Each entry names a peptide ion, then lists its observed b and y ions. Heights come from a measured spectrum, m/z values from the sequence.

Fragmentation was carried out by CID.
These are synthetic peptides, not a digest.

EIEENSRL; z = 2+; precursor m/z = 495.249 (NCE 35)
* 243.134 , 17 "b2"
* 288.203 , 37 "y2"
* 372.177 , 10 "b3"
* 374.185 , 66 "y6^2"
* 375.235 , 71 "y3"
* 429.701 , 44 "b7^2"
* 430.727 , 10 "y7^2"
* 489.278 , 100 "y4"
* 615.262 , 2 "b5"
* 618.321 , 88 "y5"
* 747.363 , 71 "y6"
* 858.395 , 7 "b7"

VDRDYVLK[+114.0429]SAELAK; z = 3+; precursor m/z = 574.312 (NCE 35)
* 215.103 , 1 "b2"
* 218.150 , 4 "y2"
* 243.619 , 5 "b4^2"
* 325.151 , 2 "b5^2"
* 331.234 , 9 "y3"
* 371.204 , 2 "b3"
* 374.685 , 10 "b6^2"
* 431.227 , 55 "b7^2"
* 460.277 , 13 "y4"
* 486.231 , 13 "b4"
* 487.287 , 58 "y8^2"
* 531.314 , 23 "y5"
* 536.822 , 79 "y9^2"
* 552.296 , 66 "b8^2"
* 595.812 , 5 "b9^2"
* 618.346 , 100 "y6"
* 631.330 , 5 "b10^2"
* 649.294 , 17 "b5"
* 675.867 , 1 "y11^2"
* 695.852 , 5 "b11^2"
* 748.362 , 81 "b6"
* 752.394 , 9 "b12^2"
* 753.917 , 4 "y12^2"
* 787.912 , 11 "b13^2"
* 811.431 , 4 "y13^2"
* 860.484 , 27 "y7"
* 861.446 , 54 "b7"
* 973.568 , 11 "y8"
* 1103.584 , 1 "b8"

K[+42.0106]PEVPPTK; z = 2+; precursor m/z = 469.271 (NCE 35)
* 147.113 , 4 "y1"
* 248.160 , 3 "y2"
* 268.166 , 40 "b2"
* 345.213 , 11 "y3"
* 384.219 , 27 "y7^2"
* 396.219 , 2 "b7^2"
* 397.208 , 24 "b3"
* 442.266 , 100 "y4"
* 496.277 , 57 "b4"
* 541.334 , 20 "y5"
* 593.329 , 6 "b5"
* 670.377 , 39 "y6"
* 690.382 , 2 "b6"
* 767.430 , 62 "y7"
* 791.430 , 16 "b7"

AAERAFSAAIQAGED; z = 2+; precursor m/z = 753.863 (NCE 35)
* 263.087 , 2 "y2"
* 320.109 , 5 "y3"
* 391.146 , 18 "y4"
* 428.225 , 3 "b4"
* 438.222 , 2 "b9^2"
* 494.764 , 3 "b10^2"
* 499.262 , 7 "b5"
* 519.205 , 45 "y5"
* 558.793 , 9 "b11^2"
* 594.312 , 19 "b12^2"
* 622.823 , 17 "b13^2"
* 632.289 , 30 "y6"
* 646.331 , 25 "b6"
* 682.826 , 3 "y13^2"
* 687.344 , 56 "b14^2"
* 703.326 , 19 "y7"
* 718.344 , 2 "y14^2"
* 733.363 , 9 "b7"
* 774.363 , 7 "y8"
* 804.400 , 29 "b8"
* 861.395 , 19 "y9"
* 875.437 , 43 "b9"
* 988.521 , 100 "b10"
* 1008.463 , 3 "y10"
* 1079.500 , 3 "y11"
* 1116.580 , 50 "b11"
* 1187.617 , 22 "b12"
* 1244.638 , 7 "b13"

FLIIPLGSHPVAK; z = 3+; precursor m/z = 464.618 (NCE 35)
* 261.160 , 16 "b2"
* 374.244 , 4 "b3"
* 453.264 , 39 "y9^2"
* 487.328 , 2 "b4"
* 509.806 , 13 "y10^2"
* 566.348 , 100 "y11^2"
* 623.371 , 4 "b12^2"
* 695.383 , 1 "y7"
* 905.520 , 3 "y9"

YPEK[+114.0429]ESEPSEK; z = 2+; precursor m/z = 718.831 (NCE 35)
* 261.123 , 3 "b2"
* 276.155 , 3 "y2"
* 363.187 , 5 "y3"
* 390.166 , 5 "b3"
* 424.693 , 2 "b6^2"
* 460.240 , 72 "y4"
* 524.251 , 2 "y8^2"
* 581.257 , 2 "b9^2"
* 588.773 , 8 "y9^2"
* 589.283 , 6 "y5"
* 632.304 , 14 "b4"
* 637.299 , 100 "y10^2"
* 645.778 , 4 "b10^2"
* 676.315 , 23 "y6"
* 761.346 , 13 "b5"
* 805.357 , 22 "y7"
* 848.378 , 5 "b6"
* 977.421 , 59 "b7"
* 1047.495 , 19 "y8"
* 1074.474 , 2 "b8"
* 1161.506 , 3 "b9"
* 1176.538 , 12 "y9"
* 1273.591 , 1 "y10"
* 1290.548 , 10 "b10"

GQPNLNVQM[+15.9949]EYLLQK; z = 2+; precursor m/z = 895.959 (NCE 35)
* 388.255 , 2 "y3"
* 501.340 , 2 "y4"
* 510.267 , 2 "b5"
* 664.403 , 2 "y5"
* 723.378 , 2 "b7"
* 793.445 , 2 "y6"
* 803.419 , 100 "y13^2"
* 940.481 , 2 "y7"
* 1068.539 , 7 "y8"
* 1167.608 , 4 "y9"
* 1281.651 , 7 "y10"
* 1394.735 , 2 "y11"
* 1403.662 , 2 "b12"
* 1516.746 , 2 "b13"
* 1605.830 , 2 "y13"

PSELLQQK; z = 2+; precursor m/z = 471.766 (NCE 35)
* 147.113 , 8 "y1"
* 185.092 , 34 "b2"
* 258.661 , 2 "y4^2"
* 275.171 , 14 "y2"
* 314.135 , 32 "b3"
* 315.203 , 5 "y5^2"
* 379.724 , 4 "y6^2"
* 403.230 , 28 "y3"
* 423.240 , 3 "y7^2"
* 427.219 , 47 "b4"
* 516.314 , 77 "y4"
* 540.303 , 31 "b5"
* 629.398 , 68 "y5"
* 668.361 , 13 "b6"
* 758.441 , 100 "y6"
* 796.420 , 15 "b7"
* 845.473 , 92 "y7"

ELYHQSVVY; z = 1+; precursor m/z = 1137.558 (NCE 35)
* 543.256 , 7 "b4"
* 595.309 , 1 "y5"
* 671.315 , 21 "b5"
* 732.367 , 10 "y6"
* 758.347 , 12 "b6"
* 857.415 , 53 "b7"
* 895.431 , 4 "y7"
* 956.484 , 100 "b8"

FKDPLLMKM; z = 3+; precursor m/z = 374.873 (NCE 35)
* 261.643 , 29 "y4^2"
* 276.171 , 2 "b2"
* 278.153 , 5 "y2"
* 301.171 , 38 "b5^2"
* 357.713 , 38 "b6^2"
* 366.711 , 7 "y6^2"
* 391.198 , 2 "b3"
* 409.194 , 46 "y3"
* 423.233 , 2 "b7^2"
* 487.281 , 2 "b8^2"
* 488.250 , 14 "b4"
* 522.278 , 100 "y4"
* 601.334 , 23 "b5"

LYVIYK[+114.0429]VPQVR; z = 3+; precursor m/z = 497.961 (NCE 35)
* 175.119 , 6 "y1"
* 250.153 , 33 "y4^2"
* 274.187 , 4 "y2"
* 277.155 , 34 "b2"
* 299.687 , 7 "y5^2"
* 376.223 , 23 "b3"
* 402.246 , 5 "y3"
* 420.756 , 14 "y6^2"
* 447.758 , 5 "b6^2"
* 489.307 , 11 "b4"
* 502.288 , 6 "y7^2"
* 558.830 , 28 "y8^2"
* 598.367 , 14 "y5"
* 608.364 , 100 "y9^2"
* 609.848 , 1 "b9^2"
* 652.370 , 27 "b5"
* 689.896 , 9 "y10^2"
* 840.505 , 1 "y6"
* 894.508 , 6 "b6"
* 993.577 , 8 "b7"